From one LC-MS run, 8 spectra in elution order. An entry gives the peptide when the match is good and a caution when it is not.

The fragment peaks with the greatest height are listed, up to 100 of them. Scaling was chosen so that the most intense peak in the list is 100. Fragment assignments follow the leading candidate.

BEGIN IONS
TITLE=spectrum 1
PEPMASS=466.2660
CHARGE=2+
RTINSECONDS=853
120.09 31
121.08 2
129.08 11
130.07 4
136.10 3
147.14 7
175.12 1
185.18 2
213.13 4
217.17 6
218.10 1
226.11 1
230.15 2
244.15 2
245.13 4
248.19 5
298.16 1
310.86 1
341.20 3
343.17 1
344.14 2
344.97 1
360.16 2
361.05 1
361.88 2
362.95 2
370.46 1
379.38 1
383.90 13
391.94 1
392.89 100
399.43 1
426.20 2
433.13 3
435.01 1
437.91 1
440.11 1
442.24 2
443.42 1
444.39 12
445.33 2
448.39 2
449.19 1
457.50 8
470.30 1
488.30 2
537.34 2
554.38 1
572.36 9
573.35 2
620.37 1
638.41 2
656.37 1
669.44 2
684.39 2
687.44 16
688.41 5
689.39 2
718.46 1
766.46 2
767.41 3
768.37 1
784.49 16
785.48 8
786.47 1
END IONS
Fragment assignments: immonium F 120.09, y1-18 129.08, y1 147.14, b2 213.13, b3 360.16, y4 444.39, y4 isotope 445.33, y5 572.36, y5 isotope 573.35, b6 688.41, b6 isotope 689.39, b7-18 767.41, b7-18 isotope 768.37, b7 785.48, b7 isotope 786.47
Rank 1: [Gln->pyro-Glu]-QTFKSIPK [70%]

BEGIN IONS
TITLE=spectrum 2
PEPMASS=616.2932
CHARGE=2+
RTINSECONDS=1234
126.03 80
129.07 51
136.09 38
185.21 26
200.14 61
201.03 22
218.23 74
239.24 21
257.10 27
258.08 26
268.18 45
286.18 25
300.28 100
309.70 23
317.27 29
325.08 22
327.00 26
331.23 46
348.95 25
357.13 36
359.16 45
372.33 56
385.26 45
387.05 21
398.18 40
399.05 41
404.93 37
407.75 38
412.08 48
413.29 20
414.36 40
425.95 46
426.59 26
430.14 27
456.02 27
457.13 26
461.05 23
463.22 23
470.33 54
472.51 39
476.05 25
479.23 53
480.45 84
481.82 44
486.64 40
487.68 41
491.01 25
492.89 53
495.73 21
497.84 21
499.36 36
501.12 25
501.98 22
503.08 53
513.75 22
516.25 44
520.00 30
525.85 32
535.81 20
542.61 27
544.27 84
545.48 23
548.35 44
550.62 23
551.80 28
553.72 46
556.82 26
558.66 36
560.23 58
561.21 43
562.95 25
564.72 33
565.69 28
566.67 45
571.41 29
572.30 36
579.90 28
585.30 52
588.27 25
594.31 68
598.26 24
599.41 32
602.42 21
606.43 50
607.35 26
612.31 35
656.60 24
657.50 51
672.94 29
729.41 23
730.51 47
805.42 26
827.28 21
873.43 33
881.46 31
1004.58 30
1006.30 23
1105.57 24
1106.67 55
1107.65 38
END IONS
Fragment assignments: -
Rank 1: not identified

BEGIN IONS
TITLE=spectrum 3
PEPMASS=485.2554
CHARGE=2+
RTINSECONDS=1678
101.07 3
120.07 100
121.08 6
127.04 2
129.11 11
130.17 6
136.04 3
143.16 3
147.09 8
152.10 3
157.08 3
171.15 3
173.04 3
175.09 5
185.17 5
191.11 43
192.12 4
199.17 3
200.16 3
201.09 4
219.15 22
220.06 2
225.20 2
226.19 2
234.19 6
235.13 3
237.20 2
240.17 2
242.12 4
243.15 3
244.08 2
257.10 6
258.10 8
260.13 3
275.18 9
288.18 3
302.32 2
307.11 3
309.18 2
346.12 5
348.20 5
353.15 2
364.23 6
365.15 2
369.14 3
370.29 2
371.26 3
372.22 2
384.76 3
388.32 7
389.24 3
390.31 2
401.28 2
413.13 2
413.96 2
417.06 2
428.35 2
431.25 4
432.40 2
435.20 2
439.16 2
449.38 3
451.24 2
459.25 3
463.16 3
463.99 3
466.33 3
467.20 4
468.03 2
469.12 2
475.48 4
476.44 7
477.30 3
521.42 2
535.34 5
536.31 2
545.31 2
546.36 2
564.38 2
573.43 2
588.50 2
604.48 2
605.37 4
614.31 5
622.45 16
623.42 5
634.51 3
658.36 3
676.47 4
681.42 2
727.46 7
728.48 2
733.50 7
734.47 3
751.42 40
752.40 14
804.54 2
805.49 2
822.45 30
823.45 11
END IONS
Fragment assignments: y1-18 129.11, y1 147.09, a2 191.11, b2-18 201.09, b2 219.15, y2 275.18, b3 348.20, y3-17 371.26, y3 388.32, b4 435.20, y4 535.34, y4 isotope 536.31, y5-17 605.37, y5 622.45, y5 isotope 623.42, y6 751.42, y6 isotope 752.40, y7 822.45, b7 823.45
Rank 1: FAESFLQK [99%]

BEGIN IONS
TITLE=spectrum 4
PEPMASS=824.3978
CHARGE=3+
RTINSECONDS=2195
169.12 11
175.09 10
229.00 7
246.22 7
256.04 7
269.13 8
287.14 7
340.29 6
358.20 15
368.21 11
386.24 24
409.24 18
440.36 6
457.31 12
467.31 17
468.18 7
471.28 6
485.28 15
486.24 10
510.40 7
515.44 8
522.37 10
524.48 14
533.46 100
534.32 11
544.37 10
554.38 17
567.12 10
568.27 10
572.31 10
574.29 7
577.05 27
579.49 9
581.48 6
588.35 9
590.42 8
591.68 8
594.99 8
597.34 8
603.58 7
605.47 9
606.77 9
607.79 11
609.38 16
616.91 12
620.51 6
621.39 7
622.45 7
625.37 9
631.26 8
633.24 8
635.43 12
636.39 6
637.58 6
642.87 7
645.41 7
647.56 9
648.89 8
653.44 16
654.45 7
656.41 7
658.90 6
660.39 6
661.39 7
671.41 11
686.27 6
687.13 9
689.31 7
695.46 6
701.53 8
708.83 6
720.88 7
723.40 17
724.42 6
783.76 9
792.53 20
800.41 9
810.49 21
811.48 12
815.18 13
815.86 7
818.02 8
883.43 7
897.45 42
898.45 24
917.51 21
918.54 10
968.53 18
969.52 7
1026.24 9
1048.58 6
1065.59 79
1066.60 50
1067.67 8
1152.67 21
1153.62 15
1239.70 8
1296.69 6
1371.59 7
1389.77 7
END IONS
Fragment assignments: -
Rank 1: no peptide assigned

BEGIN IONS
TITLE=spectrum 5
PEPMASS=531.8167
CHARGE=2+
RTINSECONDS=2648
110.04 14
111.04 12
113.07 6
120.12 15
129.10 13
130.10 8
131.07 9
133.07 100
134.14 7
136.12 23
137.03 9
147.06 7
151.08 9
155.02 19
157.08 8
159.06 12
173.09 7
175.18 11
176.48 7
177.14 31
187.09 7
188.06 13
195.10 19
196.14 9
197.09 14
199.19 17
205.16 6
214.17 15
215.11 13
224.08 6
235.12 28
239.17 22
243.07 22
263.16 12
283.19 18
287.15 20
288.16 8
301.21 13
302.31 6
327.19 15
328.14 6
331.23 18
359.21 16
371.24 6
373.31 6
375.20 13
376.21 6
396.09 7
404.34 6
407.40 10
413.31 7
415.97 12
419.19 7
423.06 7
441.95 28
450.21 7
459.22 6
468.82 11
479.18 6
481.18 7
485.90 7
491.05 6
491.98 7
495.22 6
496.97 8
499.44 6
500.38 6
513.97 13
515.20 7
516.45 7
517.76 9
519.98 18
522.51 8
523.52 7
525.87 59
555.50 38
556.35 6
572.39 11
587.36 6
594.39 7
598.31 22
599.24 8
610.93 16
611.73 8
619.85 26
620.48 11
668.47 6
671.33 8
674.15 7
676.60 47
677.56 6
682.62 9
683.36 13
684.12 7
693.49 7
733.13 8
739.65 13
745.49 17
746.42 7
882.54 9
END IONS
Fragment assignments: -
Rank 1: no reliable match

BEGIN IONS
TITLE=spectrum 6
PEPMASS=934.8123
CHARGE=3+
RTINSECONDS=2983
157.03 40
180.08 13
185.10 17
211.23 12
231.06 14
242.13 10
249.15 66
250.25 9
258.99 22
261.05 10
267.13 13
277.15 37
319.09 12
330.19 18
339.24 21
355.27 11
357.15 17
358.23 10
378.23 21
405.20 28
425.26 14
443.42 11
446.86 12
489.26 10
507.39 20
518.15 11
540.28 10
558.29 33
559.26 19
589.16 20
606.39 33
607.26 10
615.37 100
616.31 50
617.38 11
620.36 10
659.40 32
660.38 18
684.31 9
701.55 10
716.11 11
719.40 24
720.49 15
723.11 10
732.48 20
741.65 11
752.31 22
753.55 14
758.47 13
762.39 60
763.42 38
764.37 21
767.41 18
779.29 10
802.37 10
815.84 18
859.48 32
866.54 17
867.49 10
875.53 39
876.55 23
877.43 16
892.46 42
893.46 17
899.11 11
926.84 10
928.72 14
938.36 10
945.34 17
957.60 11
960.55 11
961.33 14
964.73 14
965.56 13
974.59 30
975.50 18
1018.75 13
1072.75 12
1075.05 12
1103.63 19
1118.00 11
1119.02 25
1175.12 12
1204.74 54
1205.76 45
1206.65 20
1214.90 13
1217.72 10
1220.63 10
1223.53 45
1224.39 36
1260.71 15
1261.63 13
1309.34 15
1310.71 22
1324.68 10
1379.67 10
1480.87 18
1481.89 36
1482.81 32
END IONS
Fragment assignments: -
Rank 1: unidentified

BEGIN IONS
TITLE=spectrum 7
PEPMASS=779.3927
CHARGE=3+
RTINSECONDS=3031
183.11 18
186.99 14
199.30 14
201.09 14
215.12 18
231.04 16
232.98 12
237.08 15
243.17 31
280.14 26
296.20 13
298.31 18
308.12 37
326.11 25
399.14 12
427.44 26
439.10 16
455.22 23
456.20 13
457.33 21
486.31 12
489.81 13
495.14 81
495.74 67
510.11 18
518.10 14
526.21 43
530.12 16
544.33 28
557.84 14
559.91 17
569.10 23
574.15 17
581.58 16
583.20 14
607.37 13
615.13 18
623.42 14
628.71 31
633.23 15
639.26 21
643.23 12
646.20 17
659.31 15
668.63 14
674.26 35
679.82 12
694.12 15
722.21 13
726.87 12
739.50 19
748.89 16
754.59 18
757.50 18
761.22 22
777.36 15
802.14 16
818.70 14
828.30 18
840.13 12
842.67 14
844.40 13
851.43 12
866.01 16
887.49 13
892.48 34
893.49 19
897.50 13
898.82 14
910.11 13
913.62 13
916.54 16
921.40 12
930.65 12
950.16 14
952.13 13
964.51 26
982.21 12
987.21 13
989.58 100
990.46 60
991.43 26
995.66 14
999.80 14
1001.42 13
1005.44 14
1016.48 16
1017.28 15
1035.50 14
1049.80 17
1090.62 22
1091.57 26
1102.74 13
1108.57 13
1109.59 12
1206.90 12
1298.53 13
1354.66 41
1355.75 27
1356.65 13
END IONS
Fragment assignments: -
Rank 1: no reliable match

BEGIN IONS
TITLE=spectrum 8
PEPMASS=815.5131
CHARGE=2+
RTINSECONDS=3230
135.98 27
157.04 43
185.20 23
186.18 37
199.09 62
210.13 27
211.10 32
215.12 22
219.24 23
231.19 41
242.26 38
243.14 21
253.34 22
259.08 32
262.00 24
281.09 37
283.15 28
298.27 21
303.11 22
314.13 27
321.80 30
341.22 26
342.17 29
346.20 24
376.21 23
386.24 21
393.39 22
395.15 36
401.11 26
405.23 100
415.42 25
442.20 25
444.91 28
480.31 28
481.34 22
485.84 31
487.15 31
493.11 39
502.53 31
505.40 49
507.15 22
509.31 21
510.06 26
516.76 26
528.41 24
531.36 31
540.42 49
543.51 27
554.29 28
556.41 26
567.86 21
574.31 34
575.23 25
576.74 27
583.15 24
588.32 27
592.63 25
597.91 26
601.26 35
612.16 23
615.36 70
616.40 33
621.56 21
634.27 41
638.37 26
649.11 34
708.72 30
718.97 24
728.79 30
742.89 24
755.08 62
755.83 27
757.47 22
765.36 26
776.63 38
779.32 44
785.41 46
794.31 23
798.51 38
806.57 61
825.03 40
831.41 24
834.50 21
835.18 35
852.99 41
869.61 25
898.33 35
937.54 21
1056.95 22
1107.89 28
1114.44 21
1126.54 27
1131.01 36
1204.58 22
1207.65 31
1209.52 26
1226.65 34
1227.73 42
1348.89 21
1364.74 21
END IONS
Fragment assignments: -
Rank 1: unidentified

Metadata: Sample conditions: organism: Ruminiclostridium cellulolyticum + Desulfovibrio vulgaris + Methanospirillum hungatei + Methanosaeta concilii; strain: H10 + Hildenborough + JF-1 + GP6; material: cells (quad-culture cell pellet); medium: modified VM medium with 10 g/L cellulose. Digested with trypsin. Peptides were fragmented with HCD and the spectra were recorded on LTQ Orbitrap Elite. Low-resolution MS/MS; allow 0.5 m/z on fragment masses.